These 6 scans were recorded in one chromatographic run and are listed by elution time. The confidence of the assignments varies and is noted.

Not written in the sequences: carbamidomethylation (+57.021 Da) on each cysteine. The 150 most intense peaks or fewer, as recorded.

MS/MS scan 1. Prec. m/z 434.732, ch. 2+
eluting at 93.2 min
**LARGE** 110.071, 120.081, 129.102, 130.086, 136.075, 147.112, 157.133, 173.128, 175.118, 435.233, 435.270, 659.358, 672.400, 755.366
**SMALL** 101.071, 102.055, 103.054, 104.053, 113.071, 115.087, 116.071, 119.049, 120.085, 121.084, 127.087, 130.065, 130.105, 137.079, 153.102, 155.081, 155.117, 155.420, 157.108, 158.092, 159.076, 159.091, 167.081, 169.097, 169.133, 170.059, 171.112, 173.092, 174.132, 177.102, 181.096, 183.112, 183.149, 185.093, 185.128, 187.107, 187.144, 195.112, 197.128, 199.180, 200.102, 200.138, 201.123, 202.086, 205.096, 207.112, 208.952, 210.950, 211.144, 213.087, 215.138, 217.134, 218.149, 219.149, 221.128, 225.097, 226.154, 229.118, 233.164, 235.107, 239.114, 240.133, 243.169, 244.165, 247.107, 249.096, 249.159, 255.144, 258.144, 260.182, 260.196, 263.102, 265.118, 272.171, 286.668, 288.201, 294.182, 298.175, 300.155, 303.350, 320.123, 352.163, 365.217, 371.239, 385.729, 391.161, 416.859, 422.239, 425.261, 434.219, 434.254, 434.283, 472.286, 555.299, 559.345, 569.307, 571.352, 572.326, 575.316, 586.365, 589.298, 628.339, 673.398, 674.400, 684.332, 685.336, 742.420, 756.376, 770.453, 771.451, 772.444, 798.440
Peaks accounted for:
147.112	y1
218.149	y2
365.217	y3
422.239	y4
569.307	y5
684.332	y6
755.366	y7
185.128	b2
300.155	b3
129.102	y1-H2O
130.086	y1-NH3
200.138	y2-H2O
201.123	y2-NH3
157.133	a2
320.123	internal DFG
352.163	internal FGF
391.161	internal ADFG
120.081	imm(F)
121.084	imm(F) isotope
130.105	y1-H2O isotope
685.336	y6 isotope
756.376	y7 isotope
Top candidate: LADFGFAK - weak, 50%; alternatively IADFGFAK - weak, 50%

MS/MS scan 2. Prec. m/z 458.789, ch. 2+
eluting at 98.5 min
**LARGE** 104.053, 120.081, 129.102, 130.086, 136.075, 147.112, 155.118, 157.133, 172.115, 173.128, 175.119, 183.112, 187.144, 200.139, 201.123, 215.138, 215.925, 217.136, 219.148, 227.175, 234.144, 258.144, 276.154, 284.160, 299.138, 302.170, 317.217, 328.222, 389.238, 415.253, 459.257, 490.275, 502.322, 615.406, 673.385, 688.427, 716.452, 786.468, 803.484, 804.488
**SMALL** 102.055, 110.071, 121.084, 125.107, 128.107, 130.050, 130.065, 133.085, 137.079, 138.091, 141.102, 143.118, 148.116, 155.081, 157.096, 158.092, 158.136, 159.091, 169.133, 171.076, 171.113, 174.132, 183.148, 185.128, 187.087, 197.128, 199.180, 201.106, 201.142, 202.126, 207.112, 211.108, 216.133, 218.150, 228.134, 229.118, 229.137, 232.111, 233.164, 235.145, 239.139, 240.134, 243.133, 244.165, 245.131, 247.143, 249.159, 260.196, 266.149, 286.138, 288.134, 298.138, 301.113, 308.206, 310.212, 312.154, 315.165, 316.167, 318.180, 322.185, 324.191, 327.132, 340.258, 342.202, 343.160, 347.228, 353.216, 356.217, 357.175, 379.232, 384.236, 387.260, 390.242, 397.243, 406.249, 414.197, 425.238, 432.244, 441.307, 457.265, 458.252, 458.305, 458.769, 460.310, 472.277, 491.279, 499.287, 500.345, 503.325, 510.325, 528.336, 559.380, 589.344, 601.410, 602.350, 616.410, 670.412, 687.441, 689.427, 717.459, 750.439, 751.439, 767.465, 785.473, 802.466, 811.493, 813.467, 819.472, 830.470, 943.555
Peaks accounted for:
147.112	y1
260.196	y2
389.238	y3
502.322	y4
615.406	y5
308.206	y5++
716.452	y6
803.484	y7
201.123	b2
302.170	b3
415.253	b4
528.336	b5
129.102	y1-H2O
130.086	y1-NH3
785.473	y7-H2O
183.112	b2-H2O
284.160	b3-H2O
397.243	b4-H2O
510.325	b5-H2O
173.128	a2
387.260	a4
500.345	a5
310.212	internal TLL-H2O
328.222	internal TLL
356.217	internal LLE
457.265	internal TLLE
102.055	imm(E)
148.116	y1 isotope
174.132	a2 isotope
202.126	b2 isotope
390.242	y3 isotope
503.325	y4 isotope
616.410	y5 isotope
717.459	y6 isotope
804.488	y7 isotope
Top candidate: LSTLLEIK - weak, 50%; alternatively ISTLLEIK - weak, 50%

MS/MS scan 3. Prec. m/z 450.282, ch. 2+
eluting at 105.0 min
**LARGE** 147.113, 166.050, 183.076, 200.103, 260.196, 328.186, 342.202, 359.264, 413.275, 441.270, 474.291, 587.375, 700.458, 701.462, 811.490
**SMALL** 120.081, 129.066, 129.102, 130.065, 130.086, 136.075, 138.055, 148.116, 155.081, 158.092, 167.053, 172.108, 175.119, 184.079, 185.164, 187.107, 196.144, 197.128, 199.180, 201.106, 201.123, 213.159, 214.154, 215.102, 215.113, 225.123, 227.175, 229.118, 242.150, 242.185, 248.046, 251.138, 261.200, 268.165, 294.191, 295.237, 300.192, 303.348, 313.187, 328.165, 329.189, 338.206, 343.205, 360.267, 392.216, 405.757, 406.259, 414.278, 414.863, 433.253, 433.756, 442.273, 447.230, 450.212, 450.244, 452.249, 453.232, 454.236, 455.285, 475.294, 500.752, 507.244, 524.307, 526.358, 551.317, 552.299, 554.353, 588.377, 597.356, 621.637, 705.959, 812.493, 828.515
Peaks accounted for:
147.113	y1
260.196	y2
359.264	y3
474.291	y4
587.375	y5
294.191	y5++
700.458	y6
828.515	y7
200.103	b2
313.187	b3
129.102	y1-H2O
130.086	y1-NH3
242.185	y2-H2O
811.490	y7-NH3
405.757	y7-H2O++
183.076	b2-NH3
172.108	a2
185.164	internal VI-CO
187.107	internal DV-CO
199.180	internal IL-CO
201.123	internal LD-CO
213.159	internal VI
214.154	internal QI-CO
215.102	internal DV
227.175	internal IL
229.118	internal LD
242.150	internal QI
328.186	internal LDV
342.202	internal ILD
441.270	internal ILDV
148.116	y1 isotope
184.079	b2-NH3 isotope
201.106	b2 isotope
261.200	y2 isotope
329.189	internal LDV isotope
343.205	internal ILD isotope
360.267	y3 isotope
406.259	y7-H2O++ isotope
442.273	internal ILDV isotope
475.294	y4 isotope
588.377	y5 isotope
701.462	y6 isotope
812.493	y7-NH3 isotope
Top candidate: AQILDVIK - very strong, 98%
Modifications: none; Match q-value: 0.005

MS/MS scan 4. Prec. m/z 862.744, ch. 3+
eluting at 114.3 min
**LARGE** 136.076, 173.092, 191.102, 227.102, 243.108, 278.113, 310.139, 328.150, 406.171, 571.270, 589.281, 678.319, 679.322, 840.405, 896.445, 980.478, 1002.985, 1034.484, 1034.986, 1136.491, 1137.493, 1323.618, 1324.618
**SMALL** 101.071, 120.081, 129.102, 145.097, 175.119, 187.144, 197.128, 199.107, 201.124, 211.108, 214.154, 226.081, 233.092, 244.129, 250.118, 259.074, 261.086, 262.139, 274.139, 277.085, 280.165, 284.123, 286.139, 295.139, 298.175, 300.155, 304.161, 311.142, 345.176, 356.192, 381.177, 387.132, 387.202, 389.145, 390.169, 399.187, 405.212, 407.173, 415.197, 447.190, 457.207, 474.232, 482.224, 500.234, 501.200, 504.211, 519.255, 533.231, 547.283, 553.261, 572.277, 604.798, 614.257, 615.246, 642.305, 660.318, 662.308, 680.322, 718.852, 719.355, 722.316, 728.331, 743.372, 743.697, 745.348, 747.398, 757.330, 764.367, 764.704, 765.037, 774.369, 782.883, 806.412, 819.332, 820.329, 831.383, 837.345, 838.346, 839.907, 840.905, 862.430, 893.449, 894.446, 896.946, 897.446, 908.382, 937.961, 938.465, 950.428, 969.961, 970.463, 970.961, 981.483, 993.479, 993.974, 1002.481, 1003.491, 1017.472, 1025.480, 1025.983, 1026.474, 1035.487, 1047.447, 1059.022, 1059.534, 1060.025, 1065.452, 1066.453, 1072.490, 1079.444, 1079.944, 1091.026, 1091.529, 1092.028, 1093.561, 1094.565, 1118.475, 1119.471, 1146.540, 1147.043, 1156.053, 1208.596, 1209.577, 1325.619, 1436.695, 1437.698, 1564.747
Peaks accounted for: no ion series assigned
Top candidate: unknown

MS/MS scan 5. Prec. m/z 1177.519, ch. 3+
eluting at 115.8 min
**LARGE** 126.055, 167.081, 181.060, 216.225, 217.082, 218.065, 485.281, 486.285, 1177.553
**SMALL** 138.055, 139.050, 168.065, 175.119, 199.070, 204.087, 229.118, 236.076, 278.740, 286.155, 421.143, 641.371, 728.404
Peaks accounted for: no ion series assigned
Top candidate: unknown

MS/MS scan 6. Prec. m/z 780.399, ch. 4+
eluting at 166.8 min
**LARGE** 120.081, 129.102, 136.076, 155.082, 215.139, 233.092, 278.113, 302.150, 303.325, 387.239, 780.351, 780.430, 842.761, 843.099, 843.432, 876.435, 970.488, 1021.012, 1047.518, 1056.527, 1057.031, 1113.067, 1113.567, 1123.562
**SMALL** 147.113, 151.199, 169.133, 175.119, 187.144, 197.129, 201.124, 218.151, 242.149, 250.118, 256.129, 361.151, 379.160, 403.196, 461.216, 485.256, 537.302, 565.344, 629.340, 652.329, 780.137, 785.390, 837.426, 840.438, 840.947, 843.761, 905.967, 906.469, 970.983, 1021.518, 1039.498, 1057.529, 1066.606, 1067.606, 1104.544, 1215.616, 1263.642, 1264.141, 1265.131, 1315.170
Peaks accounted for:
147.113	y1
218.151	y2
537.302	y5
652.329	y6
1123.562	y10
840.438	y15++
905.967	y16++
970.488	y17++
1021.012	y18++
1056.527	y19++
1113.067	y20++
1263.642	y23++
842.761	y23+++
278.113	b2
379.160	b3
129.102	y1-H2O
201.124	y2-NH3
361.151	b3-H2O
250.118	a2
155.082	internal PG
187.144	internal TI-CO
197.129	internal TI-H2O
215.139	internal TI
256.129	internal TPG
302.150	internal PGF
403.196	internal TPGF
120.081	imm(F)
136.076	imm(Y)
843.099	y23+++ isotope
843.432	y23+++ 2nd isotope
843.761	y23+++ 3rd isotope
906.469	y16++ isotope
970.983	y17++ isotope
1021.518	y18++ isotope
1057.031	y19++ isotope
1057.529	y19++ 2nd isotope
1113.567	y20++ isotope
1264.141	y23++ isotope
Top candidate: YNTITPGFIATEMTDVLKDEVKDAFTAK - very strong, 99%
Modifications: none; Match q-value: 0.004

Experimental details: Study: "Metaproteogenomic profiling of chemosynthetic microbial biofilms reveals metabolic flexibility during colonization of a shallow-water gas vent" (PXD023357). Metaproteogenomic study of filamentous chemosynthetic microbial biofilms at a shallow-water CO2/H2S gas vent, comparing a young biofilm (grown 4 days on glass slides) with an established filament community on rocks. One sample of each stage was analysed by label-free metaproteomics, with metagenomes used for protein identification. Conditions of this sample: organism: microbial mat metagenome (Epsilon- and Gammaproteobacteria); material: filamentous microbial biofilm; setting: shallow-water marine gas vent, about 3 m depth; extract: total protein, Laemmli buffer and urea, in-gel trypsin digest; method: label-free nanoLC-MS/MS, C18, Q Exactive HF, data-dependent acquisition. Digestion: trypsin.